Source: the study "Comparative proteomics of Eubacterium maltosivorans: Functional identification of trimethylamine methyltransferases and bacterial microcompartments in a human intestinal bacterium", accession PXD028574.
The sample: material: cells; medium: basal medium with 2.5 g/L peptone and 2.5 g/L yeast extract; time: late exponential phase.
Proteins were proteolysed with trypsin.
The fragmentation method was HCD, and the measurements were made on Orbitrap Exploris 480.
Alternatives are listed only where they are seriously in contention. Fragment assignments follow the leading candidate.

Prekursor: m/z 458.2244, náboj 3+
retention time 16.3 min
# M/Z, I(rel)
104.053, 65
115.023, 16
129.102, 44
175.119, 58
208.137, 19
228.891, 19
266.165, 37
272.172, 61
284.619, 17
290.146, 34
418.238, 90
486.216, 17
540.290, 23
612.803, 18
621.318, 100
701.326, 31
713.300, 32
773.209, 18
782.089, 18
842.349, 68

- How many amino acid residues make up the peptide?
  10 amino acid residues.

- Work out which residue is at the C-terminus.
  Arginine (R).

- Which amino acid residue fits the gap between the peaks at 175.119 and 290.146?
  They sit 115.027 apart, and that matches aspartate (D) (residue mass 115.027).

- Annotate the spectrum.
  y1 at 175.119, y2 at 290.146, y3 at 418.238, y4^2+ at 266.165, y9^2+ at 621.318, b5 at 713.300, b6 at 842.349, y9-17^2+ at 612.803, Imm-M at 104.053

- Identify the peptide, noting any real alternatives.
  MYRFDEIKDR [90%]